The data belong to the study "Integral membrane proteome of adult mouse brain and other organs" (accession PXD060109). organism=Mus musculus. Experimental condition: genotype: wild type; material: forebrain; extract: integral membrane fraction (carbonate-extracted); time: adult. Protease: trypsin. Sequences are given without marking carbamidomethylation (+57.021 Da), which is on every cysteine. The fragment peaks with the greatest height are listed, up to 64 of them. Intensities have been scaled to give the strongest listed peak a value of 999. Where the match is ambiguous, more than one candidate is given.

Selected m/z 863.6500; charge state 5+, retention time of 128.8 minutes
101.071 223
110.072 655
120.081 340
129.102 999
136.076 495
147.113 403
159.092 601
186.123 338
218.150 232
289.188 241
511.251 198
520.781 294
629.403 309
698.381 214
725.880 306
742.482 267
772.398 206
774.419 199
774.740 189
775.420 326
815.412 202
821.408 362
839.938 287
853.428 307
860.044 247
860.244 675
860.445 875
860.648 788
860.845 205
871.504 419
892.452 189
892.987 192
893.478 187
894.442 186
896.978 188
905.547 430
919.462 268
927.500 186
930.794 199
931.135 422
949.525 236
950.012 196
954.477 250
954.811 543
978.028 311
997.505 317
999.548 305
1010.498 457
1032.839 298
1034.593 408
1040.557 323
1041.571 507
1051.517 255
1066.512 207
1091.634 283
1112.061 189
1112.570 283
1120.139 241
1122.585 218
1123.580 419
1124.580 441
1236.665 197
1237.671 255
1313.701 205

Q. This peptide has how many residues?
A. 38 residues in total.

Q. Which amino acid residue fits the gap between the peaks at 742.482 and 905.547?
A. Delta = 163.065; match: tyrosine (Y) (residue mass 163.063).

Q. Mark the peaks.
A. y1 +K = 147.113 | y2 +A = 218.150 | y3 +A = 289.188 | y6 +IQV = 629.403 | y7 +I = 742.482 | y8 +Y = 905.547 | y9 +E = 1034.593 | y17++ = 927.500 | y18++ +T = 978.028 | y22+++ = 774.419 | b7 = 871.504 | b8 +Q = 999.548 | b10 +WQ = 1313.701 | b11++ +H = 725.880 | b12++ +V = 775.420 | b13++ +E = 839.938 | b16++ +LSD = 997.505 | b19++ +GTA = 1112.061 | b23+++ = 892.452 | b24+++ +D = 930.794 | b25+++ +A = 954.477 | b28+++ +YAG = 1051.517 | y1-H2O = 129.102 | y21-H2O++ = 1123.580 | precursor-H2O^5 = 860.044 | precursor-NH3^5 = 860.244 | int. GK = 186.123 | immonium Q = 101.071 | immonium H = 110.072 | immonium Y = 136.076 | immonium W = 159.092 | precursor-NH3^5 M+1 = 860.445 | precursor-NH3^5 M+2 = 860.648 | precursor-NH3^5 M+3 = 860.845 | b24+++ M+1 = 931.135 | b25+++ M+1 = 954.811 | b19++ M+1 = 1112.570

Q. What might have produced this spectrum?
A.
1. YRPLILDQWQHVELSDGTAHTITDAYAGKEYIIQVAAK (secure)